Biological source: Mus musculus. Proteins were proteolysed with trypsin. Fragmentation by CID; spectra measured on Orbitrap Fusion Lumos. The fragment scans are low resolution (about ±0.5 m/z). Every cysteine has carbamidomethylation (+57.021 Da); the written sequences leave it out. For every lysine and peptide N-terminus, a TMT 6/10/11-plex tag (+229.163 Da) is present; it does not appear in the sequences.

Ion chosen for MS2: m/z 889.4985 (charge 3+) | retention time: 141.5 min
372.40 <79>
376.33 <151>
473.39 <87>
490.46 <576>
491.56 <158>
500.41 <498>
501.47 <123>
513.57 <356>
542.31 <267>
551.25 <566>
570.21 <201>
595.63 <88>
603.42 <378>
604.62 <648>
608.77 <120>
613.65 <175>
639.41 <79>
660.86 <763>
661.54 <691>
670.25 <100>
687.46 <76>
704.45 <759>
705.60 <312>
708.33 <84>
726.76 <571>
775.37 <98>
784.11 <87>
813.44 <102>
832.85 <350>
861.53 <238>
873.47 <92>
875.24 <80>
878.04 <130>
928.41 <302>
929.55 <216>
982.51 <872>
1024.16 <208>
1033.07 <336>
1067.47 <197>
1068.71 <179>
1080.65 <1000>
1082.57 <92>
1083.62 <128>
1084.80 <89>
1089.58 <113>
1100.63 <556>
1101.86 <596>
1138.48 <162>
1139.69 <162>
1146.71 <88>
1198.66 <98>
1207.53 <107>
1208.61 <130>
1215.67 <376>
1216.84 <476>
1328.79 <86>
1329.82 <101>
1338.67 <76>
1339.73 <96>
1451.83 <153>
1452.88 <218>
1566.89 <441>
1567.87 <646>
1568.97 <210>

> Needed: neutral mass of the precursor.
With 1.00728 as the proton mass, (m/z − 1.00728) × 3 = 2665.474 Da.

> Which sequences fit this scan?
AAQPTDDPLSLLDPLWTLNK, confident, 99%

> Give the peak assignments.
| m/z | ion |
|---|---|
| 376.33 | y1+ |
| 490.46 | y2+ |
| 603.42 | y3+ |
| 704.45 | y4+ |
| 1100.63 | y7+ |
| 1215.67 | y8+ |
| 1328.79 | y9+ |
| 372.40 | b2+ |
| 500.41 | b3+ |
| 813.44 | b6+ |
| 928.41 | b7+ |
| 1138.48 | b9+ |
| 613.65 | b10++ |
| 1338.67 | b11+ |
| 1451.83 | b12+ |
| 726.76 | b12++ |
| 1566.89 | b13+ |
| 784.11 | b13++ |
| 832.85 | b14++ |
| 982.51 | b16++ |
| 1089.58 | b18++ |
| 473.39 | y2-NH3+ |
| 687.46 | y4-NH3+ |
| 873.47 | y5-NH3+ |
| 1082.57 | y7-H2O+ |
| 1083.62 | y7-NH3+ |
| 1198.66 | y8-NH3+ |
| 1208.61 | b10-NH3+ |
| 660.86 | b11-H2O++ |
| 491.56 | y2+ M+1 |
| 501.47 | b3+ M+1 |
| 705.60 | y4+ M+1 |
| 929.55 | b7+ M+1 |
| 1084.80 | y7-NH3+ M+1 |

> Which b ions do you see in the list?
b2, b3, b6, b7, b9, b10, b11, b12, b13, b14, b16 and b18.

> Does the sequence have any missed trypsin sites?
None were missed.